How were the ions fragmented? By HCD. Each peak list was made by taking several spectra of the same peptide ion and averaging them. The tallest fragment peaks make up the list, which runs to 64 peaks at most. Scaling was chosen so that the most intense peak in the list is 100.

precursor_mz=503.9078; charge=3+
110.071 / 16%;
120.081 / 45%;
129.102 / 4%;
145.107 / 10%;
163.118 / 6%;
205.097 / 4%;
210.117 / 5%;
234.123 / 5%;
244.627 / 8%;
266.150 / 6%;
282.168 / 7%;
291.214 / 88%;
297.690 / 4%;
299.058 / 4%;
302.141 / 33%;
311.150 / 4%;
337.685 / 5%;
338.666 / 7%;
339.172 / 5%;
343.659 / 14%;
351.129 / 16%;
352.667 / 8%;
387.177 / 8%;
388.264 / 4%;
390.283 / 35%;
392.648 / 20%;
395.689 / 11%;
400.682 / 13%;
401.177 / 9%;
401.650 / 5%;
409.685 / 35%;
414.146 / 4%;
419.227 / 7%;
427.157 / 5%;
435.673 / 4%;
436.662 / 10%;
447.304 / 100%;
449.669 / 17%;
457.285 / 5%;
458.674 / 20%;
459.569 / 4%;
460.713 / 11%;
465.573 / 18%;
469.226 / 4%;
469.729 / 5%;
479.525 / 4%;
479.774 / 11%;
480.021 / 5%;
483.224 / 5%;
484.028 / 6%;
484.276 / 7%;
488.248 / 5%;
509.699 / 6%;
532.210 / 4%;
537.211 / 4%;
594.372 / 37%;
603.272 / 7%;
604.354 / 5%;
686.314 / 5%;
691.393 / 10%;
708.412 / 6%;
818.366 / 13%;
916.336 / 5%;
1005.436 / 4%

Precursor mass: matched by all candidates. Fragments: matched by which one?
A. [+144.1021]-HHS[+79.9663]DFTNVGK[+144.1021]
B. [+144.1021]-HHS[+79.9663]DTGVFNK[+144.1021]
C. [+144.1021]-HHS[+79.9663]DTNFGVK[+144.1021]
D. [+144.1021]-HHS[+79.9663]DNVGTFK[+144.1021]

The answer is [+144.1021]-HHS[+79.9663]DTNFGVK[+144.1021], option C.

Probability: 99%
Assigned peaks: 110.071 is H immonium; 120.081 is F immonium; 145.107 is intact tag; 205.097 is int(FG); 210.117 is b2^2; 244.627 is b3-H3PO4^2; 282.168 is b1; 291.214 is y1; 297.690 is y4^2; 302.141 is b4-H3PO4^2; 351.129 is b4^2; 352.667 is b5-H3PO4^2; 390.283 is y2; 392.648 is b5-H2O^2; 401.650 is b5^2; 409.685 is b6-H3PO4^2; 419.227 is b2; 447.304 is y3; 449.669 is b6-H2O^2; 458.674 is b6^2; 483.224 is b7-H3PO4^2; 488.248 is b3-H3PO4; 532.210 is b7^2; 594.372 is y4; 603.272 is b4-H3PO4; 691.393 is y5-NH3; 708.412 is y5; 818.366 is b6-H3PO4; 916.336 is b6